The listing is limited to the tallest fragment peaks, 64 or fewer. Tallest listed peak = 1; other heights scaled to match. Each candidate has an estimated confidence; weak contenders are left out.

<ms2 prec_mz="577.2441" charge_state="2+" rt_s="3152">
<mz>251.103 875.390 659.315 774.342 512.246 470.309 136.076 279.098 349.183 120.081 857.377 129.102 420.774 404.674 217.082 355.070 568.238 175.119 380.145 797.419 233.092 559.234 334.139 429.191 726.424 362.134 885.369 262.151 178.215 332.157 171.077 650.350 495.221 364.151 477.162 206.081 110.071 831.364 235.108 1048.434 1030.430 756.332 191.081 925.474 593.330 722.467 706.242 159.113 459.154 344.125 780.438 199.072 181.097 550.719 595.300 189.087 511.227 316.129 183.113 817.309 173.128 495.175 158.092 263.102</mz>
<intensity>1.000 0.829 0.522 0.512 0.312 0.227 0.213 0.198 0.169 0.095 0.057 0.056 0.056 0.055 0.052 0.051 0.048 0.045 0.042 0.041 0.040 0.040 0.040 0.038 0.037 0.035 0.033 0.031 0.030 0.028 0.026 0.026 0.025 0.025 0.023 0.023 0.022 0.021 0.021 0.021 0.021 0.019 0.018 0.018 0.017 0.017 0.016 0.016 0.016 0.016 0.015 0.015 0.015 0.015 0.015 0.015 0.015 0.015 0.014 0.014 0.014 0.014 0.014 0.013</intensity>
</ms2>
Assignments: 120.081 [imm F], 136.076 [imm Y], 158.092 [y1-NH3], 175.119 [y1], 189.087 [internal TD-CO], 199.072 [internal TD-H2O], 217.082 [internal TD], 235.108 [internal DF-CO], 251.103 [a2], 262.151 [y2], 263.102 [internal DF], 279.098 [b2], 332.157 [y3-NH3], 349.183 [y3], 362.134 [b3-H2O], 364.151 [internal TDF], 380.145 [b3], 429.191 [y7-H2O^2], 477.162 [b4-H2O], 495.175 [b4], 495.221 [y4-NH3], 512.246 [y4], 568.238 [parent-H2O^2], 659.315 [y5], 756.332 [y6-H2O], 774.342 [y6], 857.377 [y7-H2O], 875.390 [y7]
Possible sequences:
1) DYTDFYSSR (0.99)
Molecular formula: C51H68N12O19
Monoisotopic mass: 1152.4724 Da
Share of listed intensity explained: 80%
Cleavages seen: 7 of 8
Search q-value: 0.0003
Residues whose order the peaks leave open: D1-Y2

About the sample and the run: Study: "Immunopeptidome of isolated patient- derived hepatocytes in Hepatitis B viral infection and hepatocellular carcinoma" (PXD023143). Sample: Homo sapiens. Conditions of this sample: extract: HLA-I bound peptides (immunoprecipitation). No protease was used to prepare these peptides. Fragment spectra were generated by HCD and measured on Orbitrap Fusion Lumos.